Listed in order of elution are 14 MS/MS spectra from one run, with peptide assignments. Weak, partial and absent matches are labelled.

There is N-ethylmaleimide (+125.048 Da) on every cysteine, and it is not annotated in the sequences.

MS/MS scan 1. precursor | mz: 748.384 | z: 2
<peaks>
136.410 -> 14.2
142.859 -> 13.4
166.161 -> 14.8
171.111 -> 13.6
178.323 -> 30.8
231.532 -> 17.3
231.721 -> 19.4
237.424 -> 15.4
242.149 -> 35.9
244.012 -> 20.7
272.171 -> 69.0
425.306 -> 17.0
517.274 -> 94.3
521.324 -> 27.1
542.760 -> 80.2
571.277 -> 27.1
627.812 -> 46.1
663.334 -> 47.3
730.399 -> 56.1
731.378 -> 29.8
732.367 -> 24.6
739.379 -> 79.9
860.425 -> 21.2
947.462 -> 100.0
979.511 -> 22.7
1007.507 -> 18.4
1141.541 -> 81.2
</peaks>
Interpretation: GLALGHSQSQPGTSR
Confidence: confident, 99%
Calculated mass: 1494.7539 Da | Bonds covered: 8 of 14 | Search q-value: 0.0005
Peak identities:
517.274: y5
732.367: y7
860.425: y8
947.462: y9
542.760: y10^2
1141.541: y11
571.277: y11^2
627.812: y12^2
663.334: y13^2
171.111: b2
242.149: b3
979.511: b10
739.379: prec-H2O^2

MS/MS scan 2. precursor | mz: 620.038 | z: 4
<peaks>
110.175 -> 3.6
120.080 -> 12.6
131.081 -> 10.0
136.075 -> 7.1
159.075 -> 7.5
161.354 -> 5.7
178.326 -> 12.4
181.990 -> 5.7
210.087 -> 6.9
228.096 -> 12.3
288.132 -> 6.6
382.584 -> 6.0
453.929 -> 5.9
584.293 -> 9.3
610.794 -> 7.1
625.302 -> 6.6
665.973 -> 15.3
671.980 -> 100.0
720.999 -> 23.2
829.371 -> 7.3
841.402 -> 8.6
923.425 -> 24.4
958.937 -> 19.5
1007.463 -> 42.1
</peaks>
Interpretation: ASSAFPATSYSSAHRDPDSPSPNK
Confidence: fairly confident, 90%
Calculated mass: 2476.1255 Da | Bonds covered: 9 of 23 | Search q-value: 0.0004
Peak identities:
131.081: y2^2
841.402: y8
625.302: y11^2
829.371: y15^2
923.425: y17^2
958.937: y18^2
1007.463: y19^2
671.980: y19^3
720.999: y20^3
159.075: b2
228.096: b3-H2O
120.080: Imm-F
136.075: Imm-Y

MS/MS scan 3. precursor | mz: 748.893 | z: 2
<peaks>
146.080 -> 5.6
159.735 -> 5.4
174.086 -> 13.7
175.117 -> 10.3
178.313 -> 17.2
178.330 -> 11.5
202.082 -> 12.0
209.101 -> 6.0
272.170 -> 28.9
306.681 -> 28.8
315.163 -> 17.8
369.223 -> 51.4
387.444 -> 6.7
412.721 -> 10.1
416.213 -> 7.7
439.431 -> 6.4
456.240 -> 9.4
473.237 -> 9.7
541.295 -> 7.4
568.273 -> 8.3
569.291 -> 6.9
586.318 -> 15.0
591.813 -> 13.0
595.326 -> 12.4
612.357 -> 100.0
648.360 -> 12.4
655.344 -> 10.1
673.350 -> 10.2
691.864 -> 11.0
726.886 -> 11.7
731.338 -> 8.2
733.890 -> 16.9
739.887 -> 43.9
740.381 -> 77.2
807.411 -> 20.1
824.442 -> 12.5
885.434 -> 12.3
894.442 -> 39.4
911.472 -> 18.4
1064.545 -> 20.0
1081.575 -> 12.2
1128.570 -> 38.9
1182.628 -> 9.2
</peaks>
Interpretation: NSLTGISPDSRPPR
Confidence: confident, 99%
Calculated mass: 1495.7743 Da | Bonds covered: 11 of 13 | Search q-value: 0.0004
Peak identities:
175.117: y1
272.170: y2
369.223: y3
612.357: y5
824.442: y7
412.721: y7^2
911.472: y8
456.240: y8^2
1081.575: y10
541.295: y10^2
1182.628: y11
591.813: y11^2
648.360: y12^2
691.864: y13^2
202.082: b2
315.163: b3
416.213: b4
473.237: b5
586.318: b6
673.350: b7
885.434: b9
1128.570: b11
595.326: y5-NH3
807.411: y7-NH3
894.442: y8-NH3
1064.545: y10-NH3
569.291: b6-NH3
655.344: b7-H2O
174.086: a2
739.887: prec-H2O^2
740.381: prec-NH3^2

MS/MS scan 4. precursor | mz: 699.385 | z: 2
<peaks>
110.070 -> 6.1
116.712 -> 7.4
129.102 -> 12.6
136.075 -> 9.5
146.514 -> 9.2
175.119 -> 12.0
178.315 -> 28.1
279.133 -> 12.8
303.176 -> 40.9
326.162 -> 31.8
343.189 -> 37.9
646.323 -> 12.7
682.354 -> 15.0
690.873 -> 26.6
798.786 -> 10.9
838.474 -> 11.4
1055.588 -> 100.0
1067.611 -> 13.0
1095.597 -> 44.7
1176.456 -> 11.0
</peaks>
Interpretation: WRPLITAGAEQR
Confidence: fairly confident, 90%
Calculated mass: 1396.7575 Da | Bonds covered: 3 of 11 | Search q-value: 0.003
Peak identities:
175.119: y1
303.176: y2
1055.588: y10
343.189: b2
1095.597: b10
326.162: b2-NH3
690.873: prec-NH3^2

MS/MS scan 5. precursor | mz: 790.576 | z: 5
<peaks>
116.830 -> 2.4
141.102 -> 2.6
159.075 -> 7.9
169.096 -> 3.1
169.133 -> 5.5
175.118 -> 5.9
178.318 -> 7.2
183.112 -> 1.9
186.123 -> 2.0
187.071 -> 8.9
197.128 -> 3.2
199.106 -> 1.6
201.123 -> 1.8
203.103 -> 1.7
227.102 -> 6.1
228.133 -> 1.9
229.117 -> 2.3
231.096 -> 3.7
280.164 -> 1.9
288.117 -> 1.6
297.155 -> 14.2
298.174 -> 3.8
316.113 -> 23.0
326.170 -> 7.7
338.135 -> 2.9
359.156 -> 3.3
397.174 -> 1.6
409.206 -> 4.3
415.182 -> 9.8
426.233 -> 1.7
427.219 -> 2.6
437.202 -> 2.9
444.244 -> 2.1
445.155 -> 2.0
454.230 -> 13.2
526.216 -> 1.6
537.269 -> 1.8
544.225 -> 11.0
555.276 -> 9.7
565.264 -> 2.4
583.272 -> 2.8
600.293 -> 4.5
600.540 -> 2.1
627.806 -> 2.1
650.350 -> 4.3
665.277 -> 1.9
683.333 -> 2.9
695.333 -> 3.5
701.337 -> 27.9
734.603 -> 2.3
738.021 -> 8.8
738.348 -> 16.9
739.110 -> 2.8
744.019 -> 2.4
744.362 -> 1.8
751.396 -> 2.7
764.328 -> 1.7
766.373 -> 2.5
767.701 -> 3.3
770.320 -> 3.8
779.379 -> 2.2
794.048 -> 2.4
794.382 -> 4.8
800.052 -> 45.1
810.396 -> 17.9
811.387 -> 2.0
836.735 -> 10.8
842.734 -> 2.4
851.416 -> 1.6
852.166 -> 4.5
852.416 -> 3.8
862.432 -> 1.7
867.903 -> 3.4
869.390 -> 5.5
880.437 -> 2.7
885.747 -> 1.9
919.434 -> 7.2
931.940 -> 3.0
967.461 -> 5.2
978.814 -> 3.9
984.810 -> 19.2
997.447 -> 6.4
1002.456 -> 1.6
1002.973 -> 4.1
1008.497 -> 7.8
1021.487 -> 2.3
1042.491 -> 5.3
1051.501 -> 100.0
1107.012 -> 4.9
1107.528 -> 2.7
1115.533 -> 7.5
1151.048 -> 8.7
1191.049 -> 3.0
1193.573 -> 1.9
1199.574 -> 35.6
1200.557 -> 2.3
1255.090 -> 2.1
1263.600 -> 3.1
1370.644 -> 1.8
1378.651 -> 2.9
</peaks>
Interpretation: DAEVEPEVQPVTEQPAQPAAQDQRPVHTHVFCDR
Confidence: confident, 99%
Calculated mass: 3947.8497 Da | Bonds covered: 23 of 33 | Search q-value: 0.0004
Peak identities:
175.118: y1
665.277: y4
764.328: y5
1002.456: y7
810.396: y12^2
867.903: y13^2
931.940: y14^2
967.461: y15^2
1002.973: y16^2
1051.501: y17^2
701.337: y17^3
1115.533: y18^2
744.019: y18^3
1151.048: y19^2
767.701: y19^3
1199.574: y20^2
800.052: y20^3
1263.600: y21^2
842.734: y21^3
885.747: y22^3
1378.651: y23^2
919.434: y23^3
984.810: y25^3
187.071: b2
316.113: b3
415.182: b4
544.225: b5
770.320: b7
869.390: b8
997.447: b9
1193.573: b11
1042.491: y17-H2O^2
1107.012: y18-NH3^2
1191.049: y20-NH3^2
1255.090: y21-NH3^2
397.174: b4-H2O
526.216: b5-H2O
159.075: a2
288.117: a3
141.102: PA-CO internal
169.096: PA internal
169.133: PV-CO internal
183.112: VT-H2O internal
197.128: PV internal
199.106: EP-CO internal
201.123: VT internal
203.103: TE-CO internal
227.102: EP internal
228.133: VQ internal
229.117: EV internal
231.096: TE internal
280.164: PVT-H2O internal
297.155: QPA internal
298.174: PVT internal
326.170: VEP internal
359.156: TEQ internal
426.233: QPVT internal
427.219: PVTE internal
454.230: PEVQ internal
555.276: PVTEQ internal
650.350: PEVQPV internal

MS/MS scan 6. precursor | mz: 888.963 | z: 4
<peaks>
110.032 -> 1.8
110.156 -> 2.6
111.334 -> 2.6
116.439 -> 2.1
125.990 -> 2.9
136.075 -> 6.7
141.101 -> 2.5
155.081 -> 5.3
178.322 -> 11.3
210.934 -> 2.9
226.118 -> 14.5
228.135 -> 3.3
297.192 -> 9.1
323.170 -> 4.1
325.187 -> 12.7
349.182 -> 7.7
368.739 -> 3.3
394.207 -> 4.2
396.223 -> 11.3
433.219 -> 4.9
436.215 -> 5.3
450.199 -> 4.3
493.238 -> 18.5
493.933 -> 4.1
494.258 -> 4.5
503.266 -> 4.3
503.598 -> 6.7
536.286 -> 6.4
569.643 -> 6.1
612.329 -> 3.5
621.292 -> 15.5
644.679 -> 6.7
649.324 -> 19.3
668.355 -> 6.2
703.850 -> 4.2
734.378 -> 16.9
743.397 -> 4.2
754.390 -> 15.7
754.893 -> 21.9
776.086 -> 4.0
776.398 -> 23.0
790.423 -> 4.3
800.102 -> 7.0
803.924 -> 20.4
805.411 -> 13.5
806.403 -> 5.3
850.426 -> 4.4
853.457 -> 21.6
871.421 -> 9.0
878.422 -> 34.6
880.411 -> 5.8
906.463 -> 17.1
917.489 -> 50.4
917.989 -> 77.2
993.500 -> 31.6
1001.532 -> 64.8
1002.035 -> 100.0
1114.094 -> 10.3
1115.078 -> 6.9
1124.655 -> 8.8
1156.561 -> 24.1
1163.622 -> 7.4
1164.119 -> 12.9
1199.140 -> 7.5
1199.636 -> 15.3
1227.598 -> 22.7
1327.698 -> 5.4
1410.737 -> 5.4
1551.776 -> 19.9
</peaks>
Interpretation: RSHSSVSHPPPQPIVVQPAPGAVAYSTALQGSSSR
Confidence: confident, 99%
Calculated mass: 3551.8233 Da | Bonds covered: 18 of 34 | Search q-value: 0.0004
Peak identities:
349.182: y3
436.215: y4
493.238: y5
621.292: y6
734.378: y7
805.411: y8
906.463: y9
993.500: y10
1156.561: y11
1227.598: y12
1551.776: y16
776.398: y16^2
878.422: b8
649.324: b12^2
433.219: b12^3
754.390: b14^2
503.266: b14^3
803.924: b15^2
536.286: b15^3
853.457: b16^2
917.489: b17^2
1001.532: b19^2
1114.094: b22^2
1163.622: b23^2
776.086: b23^3
1199.140: b24^2
394.207: y8-H2O^2
850.426: a8
155.081: PG internal
226.118: PQ internal
228.135: VQ internal
323.170: PPQ internal
325.187: VQP internal
396.223: VQPA internal
136.075: Imm-Y
503.598: b14^3 iso1
754.893: b14^2 iso1
917.989: b17^2 iso1
1002.035: b19^2 iso1
1164.119: b23^2 iso1
1199.636: b24^2 iso1

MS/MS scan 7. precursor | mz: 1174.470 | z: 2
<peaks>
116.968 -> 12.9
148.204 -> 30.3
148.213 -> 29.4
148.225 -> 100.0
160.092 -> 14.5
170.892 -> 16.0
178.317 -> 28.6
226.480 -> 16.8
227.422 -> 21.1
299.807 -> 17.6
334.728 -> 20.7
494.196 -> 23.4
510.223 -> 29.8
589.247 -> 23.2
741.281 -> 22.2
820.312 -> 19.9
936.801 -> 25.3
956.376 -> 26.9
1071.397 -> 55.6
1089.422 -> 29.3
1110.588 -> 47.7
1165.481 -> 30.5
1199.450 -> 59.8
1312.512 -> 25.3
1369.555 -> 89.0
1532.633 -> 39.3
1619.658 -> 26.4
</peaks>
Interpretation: GIGDGTCSYGLQDGEEMSM[Oxidation]EK
Confidence: fairly confident, 85%
Calculated mass: 2346.9290 Da | Bonds covered: 8 of 20 | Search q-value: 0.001
Peak identities:
510.223: y4
956.376: y8
1071.397: y9
1199.450: y10
1369.555: y12
1532.633: y13
1619.658: y14
1089.422: y19^2
1165.481: prec-H2O^2

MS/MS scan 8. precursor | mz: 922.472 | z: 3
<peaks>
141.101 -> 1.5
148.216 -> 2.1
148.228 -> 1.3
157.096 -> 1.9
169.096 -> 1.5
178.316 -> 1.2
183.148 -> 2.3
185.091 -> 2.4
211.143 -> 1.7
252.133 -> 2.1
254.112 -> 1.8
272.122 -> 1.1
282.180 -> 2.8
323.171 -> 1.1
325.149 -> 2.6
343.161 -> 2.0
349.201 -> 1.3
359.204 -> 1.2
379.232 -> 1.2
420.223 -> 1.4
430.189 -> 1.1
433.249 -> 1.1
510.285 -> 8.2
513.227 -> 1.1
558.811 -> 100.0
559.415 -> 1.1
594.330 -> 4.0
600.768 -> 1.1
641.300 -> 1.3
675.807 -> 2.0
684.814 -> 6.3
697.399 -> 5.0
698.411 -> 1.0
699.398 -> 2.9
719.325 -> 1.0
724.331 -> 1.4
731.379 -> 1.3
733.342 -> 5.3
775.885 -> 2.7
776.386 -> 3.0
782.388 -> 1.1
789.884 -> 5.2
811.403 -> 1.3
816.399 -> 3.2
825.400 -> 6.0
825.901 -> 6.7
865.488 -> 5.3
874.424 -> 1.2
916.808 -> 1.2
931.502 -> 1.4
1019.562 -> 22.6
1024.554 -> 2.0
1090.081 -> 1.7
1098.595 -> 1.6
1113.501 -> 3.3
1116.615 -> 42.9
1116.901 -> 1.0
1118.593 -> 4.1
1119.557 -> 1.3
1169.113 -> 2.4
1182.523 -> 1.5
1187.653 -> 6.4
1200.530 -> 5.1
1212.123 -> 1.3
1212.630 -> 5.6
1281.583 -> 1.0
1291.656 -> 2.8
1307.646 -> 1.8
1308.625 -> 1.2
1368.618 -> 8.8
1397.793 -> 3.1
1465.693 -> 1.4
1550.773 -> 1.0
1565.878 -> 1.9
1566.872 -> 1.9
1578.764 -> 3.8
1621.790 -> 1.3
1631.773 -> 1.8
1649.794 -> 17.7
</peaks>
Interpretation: SPSASTGMSLGHSPAPIAPPGPAPGLASPR
Confidence: fairly confident, 90%
Calculated mass: 2764.3966 Da | Bonds covered: 14 of 29 | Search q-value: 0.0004
Peak identities:
359.204: y3
697.399: y7
349.201: y7^2
865.488: y9
433.249: y9^2
1019.562: y11
510.285: y11^2
1116.615: y12
558.811: y12^2
1187.653: y13
594.330: y13^2
1397.793: y15
699.398: y15^2
1565.878: y17
1212.123: y26^2
185.091: b2
272.122: b3
343.161: b4
430.189: b5
1113.501: b12
1200.530: b13
600.768: b13^2
1368.618: b15
684.814: b15^2
733.342: b16^2
1578.764: b17
789.884: b17^2
1649.794: b18
825.400: b18^2
1098.595: y12-H2O
254.112: b3-H2O
325.149: b4-H2O
513.227: b6-H2O
1182.523: b13-H2O
675.807: b15-H2O^2
724.331: b16-H2O^2
1631.773: b18-H2O
816.399: b18-H2O^2
157.096: a2
1621.790: a18
141.101: PA-CO internal
169.096: PA internal
183.148: PI-CO internal
211.143: PI internal
252.133: PPG internal
282.180: API internal
323.171: APPG internal
379.232: PAPI internal
420.223: PPGPA internal
825.901: b18^2 iso1
1566.872: y17 iso1

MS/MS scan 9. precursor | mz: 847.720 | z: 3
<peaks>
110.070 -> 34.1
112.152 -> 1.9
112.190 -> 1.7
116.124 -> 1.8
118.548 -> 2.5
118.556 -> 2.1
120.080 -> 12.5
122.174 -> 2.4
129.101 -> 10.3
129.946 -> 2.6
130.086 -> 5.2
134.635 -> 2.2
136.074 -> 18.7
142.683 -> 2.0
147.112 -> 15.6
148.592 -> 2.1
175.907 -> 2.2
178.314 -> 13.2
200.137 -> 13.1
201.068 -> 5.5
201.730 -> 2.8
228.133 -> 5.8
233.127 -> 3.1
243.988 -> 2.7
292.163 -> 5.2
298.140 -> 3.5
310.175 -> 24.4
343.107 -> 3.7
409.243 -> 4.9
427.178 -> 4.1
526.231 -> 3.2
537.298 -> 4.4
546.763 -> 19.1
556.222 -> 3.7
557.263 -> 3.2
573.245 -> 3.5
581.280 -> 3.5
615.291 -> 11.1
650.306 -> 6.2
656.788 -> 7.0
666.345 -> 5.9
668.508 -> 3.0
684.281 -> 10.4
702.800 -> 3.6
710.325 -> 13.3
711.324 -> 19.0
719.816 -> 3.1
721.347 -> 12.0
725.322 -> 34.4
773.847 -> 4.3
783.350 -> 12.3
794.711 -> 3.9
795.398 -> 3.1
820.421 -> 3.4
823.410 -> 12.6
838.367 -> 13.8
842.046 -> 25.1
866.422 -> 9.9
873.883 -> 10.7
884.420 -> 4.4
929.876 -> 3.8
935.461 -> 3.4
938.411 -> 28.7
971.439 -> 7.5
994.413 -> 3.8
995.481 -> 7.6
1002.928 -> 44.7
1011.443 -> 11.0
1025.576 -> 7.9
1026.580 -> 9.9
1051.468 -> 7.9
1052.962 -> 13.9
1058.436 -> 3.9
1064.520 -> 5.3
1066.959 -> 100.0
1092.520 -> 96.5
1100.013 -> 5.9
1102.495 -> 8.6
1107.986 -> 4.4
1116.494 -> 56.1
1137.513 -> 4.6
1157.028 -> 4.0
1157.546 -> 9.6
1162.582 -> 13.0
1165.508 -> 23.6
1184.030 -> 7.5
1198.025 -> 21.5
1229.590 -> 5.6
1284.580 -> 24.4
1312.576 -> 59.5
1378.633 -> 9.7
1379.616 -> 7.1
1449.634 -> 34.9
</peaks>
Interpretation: RGGYFELCNFHPEAEEQVYK
Confidence: confident, 99%
Calculated mass: 2540.1431 Da | Bonds covered: 15 of 19 | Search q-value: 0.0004
Peak identities:
147.112: y1
310.175: y2
409.243: y3
537.298: y4
666.345: y5
795.398: y6
866.422: y7
995.481: y8
1092.520: y9
546.763: y9^2
1229.590: y10
615.291: y10^2
581.280: b5
710.325: b6
823.410: b7
1051.468: b8
526.231: b8^2
1165.508: b9
1312.576: b10
656.788: b10^2
1449.634: b11
725.322: b11^2
773.847: b12^2
838.367: b13^2
873.883: b14^2
938.411: b15^2
1002.928: b16^2
1066.959: b17^2
1116.494: b18^2
1198.025: b19^2
129.101: y1-H2O
130.086: y1-NH3
292.163: y2-H2O
1184.030: y19-H2O^2
994.413: b16-NH3^2
1058.436: b17-NH3^2
1107.986: b18-NH3^2
1137.513: a9
1284.580: a10
842.046: prec-NH3^3
298.140: PEA internal
343.107: CN internal
556.222: PEAEE internal
684.281: PEAEEQ internal
110.070: Imm-H
120.080: Imm-F
136.074: Imm-Y
Likely also present: NLDAALEAHQVPYFSYAGSSNASK, charge 3, m/z 847.41; its peaks: b2 228.133, y7 650.306, y8 721.347, b9 935.461, y10 971.439, b11 1162.582, y13 1378.633

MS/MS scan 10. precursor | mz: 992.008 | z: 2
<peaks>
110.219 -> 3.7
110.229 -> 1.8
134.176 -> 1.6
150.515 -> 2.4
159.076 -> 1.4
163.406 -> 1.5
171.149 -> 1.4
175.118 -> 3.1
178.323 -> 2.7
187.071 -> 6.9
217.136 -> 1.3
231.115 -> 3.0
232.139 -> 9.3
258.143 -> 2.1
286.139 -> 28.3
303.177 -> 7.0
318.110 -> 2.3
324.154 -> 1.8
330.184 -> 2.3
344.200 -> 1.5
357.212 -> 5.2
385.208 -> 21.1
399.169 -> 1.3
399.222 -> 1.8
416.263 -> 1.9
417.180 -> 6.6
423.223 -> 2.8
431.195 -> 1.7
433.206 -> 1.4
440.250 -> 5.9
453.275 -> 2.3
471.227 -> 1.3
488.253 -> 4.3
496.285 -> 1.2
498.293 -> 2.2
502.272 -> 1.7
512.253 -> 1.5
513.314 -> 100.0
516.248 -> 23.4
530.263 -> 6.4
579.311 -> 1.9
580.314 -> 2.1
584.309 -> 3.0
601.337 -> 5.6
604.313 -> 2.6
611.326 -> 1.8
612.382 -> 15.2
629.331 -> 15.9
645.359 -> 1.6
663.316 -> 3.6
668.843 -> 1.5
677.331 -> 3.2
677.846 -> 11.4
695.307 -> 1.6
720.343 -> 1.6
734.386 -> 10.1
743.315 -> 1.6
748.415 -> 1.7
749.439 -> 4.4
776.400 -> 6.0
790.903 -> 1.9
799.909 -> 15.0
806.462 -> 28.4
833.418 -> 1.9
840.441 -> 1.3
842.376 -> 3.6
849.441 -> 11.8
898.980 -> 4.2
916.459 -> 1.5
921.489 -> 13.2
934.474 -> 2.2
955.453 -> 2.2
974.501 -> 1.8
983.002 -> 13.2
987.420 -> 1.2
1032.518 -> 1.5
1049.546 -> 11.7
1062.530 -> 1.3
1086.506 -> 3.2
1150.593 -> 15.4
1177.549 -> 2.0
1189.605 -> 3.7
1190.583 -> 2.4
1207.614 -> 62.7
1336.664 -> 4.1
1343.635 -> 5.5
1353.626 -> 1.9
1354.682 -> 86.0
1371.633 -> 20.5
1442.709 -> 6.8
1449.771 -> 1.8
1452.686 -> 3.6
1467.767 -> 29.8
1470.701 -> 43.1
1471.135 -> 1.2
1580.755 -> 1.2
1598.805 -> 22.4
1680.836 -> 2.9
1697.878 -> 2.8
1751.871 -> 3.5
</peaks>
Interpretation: GEVVMIFGTQDGHVPLAGR
Confidence: confident, 99%
Calculated mass: 1982.0044 Da | Bonds covered: 17 of 18 | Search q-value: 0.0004
Peak identities:
175.118: y1
232.139: y2
303.177: y3
416.263: y4
513.314: y5
612.382: y6
749.439: y7
806.462: y8
921.489: y9
1049.546: y10
1150.593: y11
1207.614: y12
604.313: y12^2
1354.682: y13
677.846: y13^2
1467.767: y14
734.386: y14^2
1598.805: y15
799.909: y15^2
1697.878: y16
849.441: y16^2
898.980: y17^2
187.071: b2
286.139: b3
385.208: b4
516.248: b5
629.331: b6
776.400: b7
833.418: b8
934.474: b9
1062.530: b10
1177.549: b11
1371.633: b13
1470.701: b14
1680.836: b16
1751.871: b17
496.285: y5-NH3
1032.518: y10-NH3
1189.605: y12-H2O
1190.583: y12-NH3
1336.664: y13-H2O
668.843: y13-H2O^2
790.903: y15-H2O^2
840.441: y16-H2O^2
611.326: b6-H2O
916.459: b9-H2O
1353.626: b13-H2O
1452.686: b14-H2O
159.076: a2
258.143: a3
357.212: a4
488.253: a5
601.337: a6
1343.635: a13
1442.709: a14
983.002: prec-H2O^2
231.115: VM internal
330.184: VVM internal
344.200: VMI internal

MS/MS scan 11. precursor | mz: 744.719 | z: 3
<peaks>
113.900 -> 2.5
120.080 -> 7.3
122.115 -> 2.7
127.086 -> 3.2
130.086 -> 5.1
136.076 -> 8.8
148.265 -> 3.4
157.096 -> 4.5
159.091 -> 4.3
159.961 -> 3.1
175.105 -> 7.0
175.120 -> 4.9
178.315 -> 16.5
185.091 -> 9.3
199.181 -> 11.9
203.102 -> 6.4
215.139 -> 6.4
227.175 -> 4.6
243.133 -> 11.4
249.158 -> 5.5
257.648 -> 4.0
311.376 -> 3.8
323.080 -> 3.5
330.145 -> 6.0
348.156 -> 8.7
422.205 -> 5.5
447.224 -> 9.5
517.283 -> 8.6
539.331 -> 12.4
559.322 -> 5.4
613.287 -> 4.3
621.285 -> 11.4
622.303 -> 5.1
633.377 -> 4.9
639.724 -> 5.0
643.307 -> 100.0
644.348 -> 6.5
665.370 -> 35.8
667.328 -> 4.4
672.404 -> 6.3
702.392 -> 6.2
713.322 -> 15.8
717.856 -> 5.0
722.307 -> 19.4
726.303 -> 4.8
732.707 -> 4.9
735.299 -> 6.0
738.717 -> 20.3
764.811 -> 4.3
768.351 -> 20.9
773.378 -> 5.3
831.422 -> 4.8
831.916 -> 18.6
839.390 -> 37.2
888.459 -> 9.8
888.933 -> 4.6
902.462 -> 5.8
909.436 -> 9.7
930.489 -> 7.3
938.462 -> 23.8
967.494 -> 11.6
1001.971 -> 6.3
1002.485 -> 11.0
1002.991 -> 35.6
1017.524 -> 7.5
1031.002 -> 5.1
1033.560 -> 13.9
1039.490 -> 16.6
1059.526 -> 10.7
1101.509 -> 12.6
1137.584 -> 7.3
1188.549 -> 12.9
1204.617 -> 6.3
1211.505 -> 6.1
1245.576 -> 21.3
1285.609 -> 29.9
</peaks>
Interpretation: QGISAIVETEGNPACHVILR
Confidence: fairly confident, 90%
Calculated mass: 2231.1369 Da | Bonds covered: 8 of 19 | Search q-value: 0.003
Peak identities:
175.120: y1
1033.560: y8
517.283: y8^2
1204.617: y10
667.328: y11^2
717.856: y12^2
831.916: y14^2
888.459: y15^2
967.494: y17^2
773.378: y13-H2O^2
738.717: prec-H2O^3

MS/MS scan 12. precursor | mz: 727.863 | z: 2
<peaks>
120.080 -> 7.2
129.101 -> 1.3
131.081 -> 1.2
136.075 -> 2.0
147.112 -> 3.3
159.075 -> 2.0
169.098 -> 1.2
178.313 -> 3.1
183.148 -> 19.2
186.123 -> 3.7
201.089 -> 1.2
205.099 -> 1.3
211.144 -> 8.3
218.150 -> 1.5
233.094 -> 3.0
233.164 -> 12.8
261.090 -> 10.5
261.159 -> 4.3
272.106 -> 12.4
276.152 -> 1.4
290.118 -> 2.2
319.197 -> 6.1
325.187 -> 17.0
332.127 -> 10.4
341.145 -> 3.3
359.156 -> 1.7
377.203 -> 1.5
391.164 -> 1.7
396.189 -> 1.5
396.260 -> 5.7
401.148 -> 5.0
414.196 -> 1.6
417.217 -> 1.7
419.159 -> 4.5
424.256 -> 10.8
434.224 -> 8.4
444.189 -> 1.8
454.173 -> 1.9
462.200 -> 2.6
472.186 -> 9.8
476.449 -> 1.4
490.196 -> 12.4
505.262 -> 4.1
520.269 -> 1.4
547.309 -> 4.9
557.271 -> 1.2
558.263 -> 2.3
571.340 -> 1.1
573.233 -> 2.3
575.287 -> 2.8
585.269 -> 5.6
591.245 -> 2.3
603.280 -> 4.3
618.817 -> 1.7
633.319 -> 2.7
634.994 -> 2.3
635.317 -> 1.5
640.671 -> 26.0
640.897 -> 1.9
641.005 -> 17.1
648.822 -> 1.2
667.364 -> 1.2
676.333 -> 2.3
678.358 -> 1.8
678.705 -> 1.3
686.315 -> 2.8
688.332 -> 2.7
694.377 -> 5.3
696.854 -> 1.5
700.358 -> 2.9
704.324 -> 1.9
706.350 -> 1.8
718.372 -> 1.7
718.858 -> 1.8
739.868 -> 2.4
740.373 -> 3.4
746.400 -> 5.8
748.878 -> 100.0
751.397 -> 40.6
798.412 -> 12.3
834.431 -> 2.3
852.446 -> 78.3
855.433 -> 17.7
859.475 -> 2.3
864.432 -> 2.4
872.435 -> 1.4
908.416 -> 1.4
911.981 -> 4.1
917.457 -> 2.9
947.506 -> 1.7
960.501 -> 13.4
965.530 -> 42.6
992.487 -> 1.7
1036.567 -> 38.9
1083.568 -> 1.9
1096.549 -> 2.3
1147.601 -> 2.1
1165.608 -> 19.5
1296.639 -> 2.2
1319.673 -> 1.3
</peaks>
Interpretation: GTMEAITGFIDTAK
Confidence: confident, 99%
Calculated mass: 1453.7123 Da | Bonds covered: 12 of 13 | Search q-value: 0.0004
Peak identities:
147.112: y1
218.150: y2
319.197: y3
434.224: y4
547.309: y5
694.377: y6
751.397: y7
852.446: y8
965.530: y9
1036.567: y10
1165.608: y11
1296.639: y12
648.822: y12^2
159.075: b2
290.118: b3
419.159: b4
490.196: b5
603.280: b6
704.324: b7
908.416: b9
129.101: y1-H2O
834.431: y8-H2O
1147.601: y11-H2O
272.106: b3-H2O
401.148: b4-H2O
472.186: b5-H2O
585.269: b6-H2O
686.315: b7-H2O
131.081: a2
391.164: a4
462.200: a5
575.287: a6
676.333: a7
718.858: prec-H2O^2
201.089: EA internal
205.099: GF internal
233.094: TM internal
233.164: FI-CO internal
261.090: ME internal
261.159: FI internal
332.127: MEA internal
120.080: Imm-F

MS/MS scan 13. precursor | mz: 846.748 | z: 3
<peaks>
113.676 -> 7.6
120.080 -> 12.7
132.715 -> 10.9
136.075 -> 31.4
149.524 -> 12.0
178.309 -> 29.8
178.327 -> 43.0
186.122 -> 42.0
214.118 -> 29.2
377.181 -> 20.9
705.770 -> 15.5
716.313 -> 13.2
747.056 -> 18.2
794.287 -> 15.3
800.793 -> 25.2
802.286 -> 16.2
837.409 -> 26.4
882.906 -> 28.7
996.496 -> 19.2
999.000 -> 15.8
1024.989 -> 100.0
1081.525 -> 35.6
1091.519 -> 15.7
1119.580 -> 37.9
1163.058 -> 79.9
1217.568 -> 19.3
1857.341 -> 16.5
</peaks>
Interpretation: NVYIGNLDESVTEETLRDDLSR
Confidence: tentative, 60%
Peak identities:
882.906: y15^2
1081.525: y19^2
1163.058: y20^2
214.118: b2
377.181: b3
1024.989: b18^2
186.122: a2
136.075: Imm-Y

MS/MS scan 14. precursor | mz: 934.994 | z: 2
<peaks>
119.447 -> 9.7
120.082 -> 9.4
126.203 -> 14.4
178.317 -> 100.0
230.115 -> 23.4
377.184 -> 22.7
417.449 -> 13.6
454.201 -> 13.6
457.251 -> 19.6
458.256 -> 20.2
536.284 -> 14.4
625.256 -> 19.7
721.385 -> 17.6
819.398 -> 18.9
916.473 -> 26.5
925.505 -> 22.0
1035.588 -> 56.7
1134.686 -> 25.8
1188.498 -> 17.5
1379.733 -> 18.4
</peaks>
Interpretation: TQFLGMGVPHGLVWQAK
Confidence: fairly confident, 90%
Calculated mass: 1867.9767 Da | Bonds covered: 4 of 16 | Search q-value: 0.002
Peak identities:
1035.588: y9
1379.733: y13
230.115: b2
377.184: b3
120.082: Imm-F

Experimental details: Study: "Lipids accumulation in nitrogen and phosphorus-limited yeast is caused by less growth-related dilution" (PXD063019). The study covers Yarrowia lipolytica and Rhodotorula toruloides. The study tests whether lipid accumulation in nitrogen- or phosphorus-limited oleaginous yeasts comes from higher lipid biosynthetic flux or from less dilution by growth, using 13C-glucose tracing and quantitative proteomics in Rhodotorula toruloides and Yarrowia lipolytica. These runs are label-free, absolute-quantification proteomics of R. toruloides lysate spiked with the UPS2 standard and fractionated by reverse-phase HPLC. Conditions of this sample: strain: IFO0880; material: cells; method: label-free data-dependent acquisition, Orbitrap Fusion Lumos. Digestion enzyme: trypsin. Method used for fragmentation: HCD.